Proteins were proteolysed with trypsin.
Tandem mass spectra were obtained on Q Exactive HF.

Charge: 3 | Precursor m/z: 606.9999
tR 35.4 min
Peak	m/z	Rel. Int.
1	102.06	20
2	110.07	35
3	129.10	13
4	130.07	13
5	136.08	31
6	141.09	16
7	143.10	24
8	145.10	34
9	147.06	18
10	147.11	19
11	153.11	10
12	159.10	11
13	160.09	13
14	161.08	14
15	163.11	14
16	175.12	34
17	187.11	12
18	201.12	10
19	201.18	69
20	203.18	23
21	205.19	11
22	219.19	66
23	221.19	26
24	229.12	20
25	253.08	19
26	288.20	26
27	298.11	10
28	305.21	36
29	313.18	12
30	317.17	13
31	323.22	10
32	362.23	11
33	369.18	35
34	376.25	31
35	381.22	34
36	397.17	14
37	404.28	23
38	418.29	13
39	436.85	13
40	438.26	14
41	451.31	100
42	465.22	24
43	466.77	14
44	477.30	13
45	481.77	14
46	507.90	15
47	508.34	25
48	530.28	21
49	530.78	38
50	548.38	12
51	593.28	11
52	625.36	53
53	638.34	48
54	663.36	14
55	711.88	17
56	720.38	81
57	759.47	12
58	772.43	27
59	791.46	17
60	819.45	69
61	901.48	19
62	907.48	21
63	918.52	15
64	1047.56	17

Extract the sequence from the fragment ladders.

Precursor neutral mass is 1817.978 Da (m/z 606.9999, charge state 3+).

For the y series, read from the C-terminus and start from water plus a proton (19.018):
y1 451.31: +432.29 = K(+304.21)
y? 625.36: +174.05 = tentatively S + S
y? 772.43: +147.07 = F
y? 901.48: +129.05 = E
Beyond the last y ion, up to the whole peptide (MH+): 917.51 = residues not identified by this step

Beginning at a proton (1.007), read the b ions from the N-terminus:
b1 376.25: +375.24 = A with the terminal +304.21
b2 477.30: +101.05 = T
b? 663.36: +186.06 = a mass that would fit W, or A + D, or E + G
b? 720.38: +57.02 = G
b? 819.45: +99.07 = V
b? 918.52: +99.07 = V
b? 1047.56: +129.04 = E
Gap from the last b ion to MH+ - H2O: 753.41 = residues not identified by this step

Reading, N- to C-terminus: (itraq8)-AT<gap 186.06>GVVEF<gap 174.05>K(itraq8) (unresolved stretches are given as masses).

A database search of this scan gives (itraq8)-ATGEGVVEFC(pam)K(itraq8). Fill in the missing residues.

- GE: calculated 186.064, observed 186.06
- C(pam): calculated 174.046, observed 174.05
Whole peptide: calculated 1817.981 Da, measured 1817.978.

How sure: 90%
Peak labels:
y1: 451.31
y2: 625.36
y2++: 313.18
y3: 772.43
y4: 901.48
b1: 376.25
b2: 477.30
b4: 663.36
b5: 720.38
b6: 819.45
b7: 918.52
b8: 1047.56
a6: 791.46
imm(E): 102.06